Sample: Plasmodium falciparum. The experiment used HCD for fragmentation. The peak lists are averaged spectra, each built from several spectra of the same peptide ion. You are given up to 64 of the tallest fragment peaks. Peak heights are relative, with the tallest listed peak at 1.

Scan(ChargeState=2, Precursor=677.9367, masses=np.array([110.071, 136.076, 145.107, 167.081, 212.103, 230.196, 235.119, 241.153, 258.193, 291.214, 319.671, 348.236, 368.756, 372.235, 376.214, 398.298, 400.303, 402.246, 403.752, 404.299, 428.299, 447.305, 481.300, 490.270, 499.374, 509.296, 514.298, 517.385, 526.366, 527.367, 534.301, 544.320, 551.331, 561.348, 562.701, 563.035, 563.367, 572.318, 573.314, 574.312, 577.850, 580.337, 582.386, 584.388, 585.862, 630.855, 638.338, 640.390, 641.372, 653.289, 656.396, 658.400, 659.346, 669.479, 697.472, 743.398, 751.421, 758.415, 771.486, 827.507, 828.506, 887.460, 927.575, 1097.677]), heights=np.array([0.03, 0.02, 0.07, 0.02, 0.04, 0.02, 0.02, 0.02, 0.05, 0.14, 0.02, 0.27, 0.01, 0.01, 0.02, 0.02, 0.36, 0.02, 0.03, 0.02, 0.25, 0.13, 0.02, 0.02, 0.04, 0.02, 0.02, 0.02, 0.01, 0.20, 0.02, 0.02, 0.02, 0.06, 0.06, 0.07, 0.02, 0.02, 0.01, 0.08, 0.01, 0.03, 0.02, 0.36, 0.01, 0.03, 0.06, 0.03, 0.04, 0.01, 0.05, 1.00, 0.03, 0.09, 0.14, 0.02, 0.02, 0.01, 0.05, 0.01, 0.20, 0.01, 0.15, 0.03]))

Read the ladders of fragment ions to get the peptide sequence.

The precursor m/z of 677.9367 at charge 2+ translates to a neutral mass of 1353.859 Da.

In the y series, reading runs from the C-terminus and begins at water plus a proton (19.018):
y1 291.214: +272.196 = K(+144.10)
y2 348.236: +57.022 = G
y3 447.305: +99.069 = V
y4 561.348: +114.043 = N
y5 658.400: +97.052 = P
y6 771.486: +113.086 = L/I
y7 828.506: +57.020 = G
y8 927.575: +99.069 = V
y10 1097.677: +170.102 = perhaps A + V, or G + L/I (order unknown)
Difference between MH+ and the last y ion: 257.19 = L/I with the terminal +144.10

The b ladder begins at 1.007 (a proton) and is read from the N-terminus:
b1 258.193: +257.186 = L/I with the terminal +144.10
b3 428.299: +170.106 = perhaps A + V, or G + L/I (order unknown)
b4 527.367: +99.068 = V
b5 584.388: +57.021 = G
b6 697.472: +113.084 = L/I

Putting the steps together: (itraq4)-L(170.106 Da)VGLPNVGK(itraq4). This is not a full sequence. Any L could be I.

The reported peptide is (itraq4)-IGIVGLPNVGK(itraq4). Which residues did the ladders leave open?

GI accounts for the 170.106 gap (calc. 170.106).
Peptide mass: 1353.859 Da (calculated).

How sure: secure
Assignments:
658.400 y5
400.303 a3
584.388 b5
348.236 y2
428.299 b3
527.367 b4
828.506 y7
927.575 y8
697.472 b6
291.214 y1
447.305 y3
669.479 a6
145.107 tag ion
561.348 y4
771.486 y6
258.193 b1
499.374 a4
641.372 y5-NH3
212.103 internal PN
1097.677 y10
230.196 a1
544.320 y4-NH3